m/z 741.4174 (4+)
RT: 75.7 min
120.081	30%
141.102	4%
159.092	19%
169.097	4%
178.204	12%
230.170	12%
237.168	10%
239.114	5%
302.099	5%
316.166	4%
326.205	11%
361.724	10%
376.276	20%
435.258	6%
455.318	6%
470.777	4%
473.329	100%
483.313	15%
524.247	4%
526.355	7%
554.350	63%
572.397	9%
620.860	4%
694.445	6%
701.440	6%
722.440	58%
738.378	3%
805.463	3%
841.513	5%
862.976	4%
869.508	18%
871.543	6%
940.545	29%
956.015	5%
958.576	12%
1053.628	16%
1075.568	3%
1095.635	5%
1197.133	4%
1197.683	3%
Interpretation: (tmt)-GPVAPAFALWDGELLTHSGLEVPK(tmt), probability 99%
Modified residues: a TMT 6/10/11-plex tag on the N-terminus and a TMT 6/10/11-plex tag on K24 | Calculated mass: 2961.6370 Da | Mass error: +1.2 ppm | Backbone bonds with an ion: 13 of 23 | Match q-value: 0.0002 | Taxon: Mus musculus | Measured neutral mass: 2961.640 Da
Peak labels: 120.08 -> Imm-F, 141.10 -> int. AP-CO, 159.09 -> Imm-W, 169.10 -> int. AP, 230.17 -> intact tag, 237.17 -> y2++, 239.11 -> int. TH, 302.10 -> int. DGE, 316.17 -> int. PAF, 376.28 -> y1, 455.32 -> a3, 473.33 -> y2, 483.31 -> b3, 526.36 -> a4, 554.35 -> b4, 572.40 -> y3, 694.45 -> a6, 701.44 -> y4, 722.44 -> b6, 841.51 -> a7, 869.51 -> b7, 871.54 -> y6, 940.55 -> b8, 958.58 -> y7, 1053.63 -> b9, 1095.64 -> y8

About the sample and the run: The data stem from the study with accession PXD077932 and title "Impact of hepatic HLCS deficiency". Species of origin: Mus musculus. Liver lysed in 8 M urea/TEAB, digested with LysC and trypsin, TMT 10-plex labelled, basic pH reverse-phase fractionation into 24 fractions, each run 2 h on Easy nLC 1200 with Orbitrap Fusion Lumos, HCD MS2. Protease: trypsin. Acquired on Orbitrap Fusion Lumos with HCD.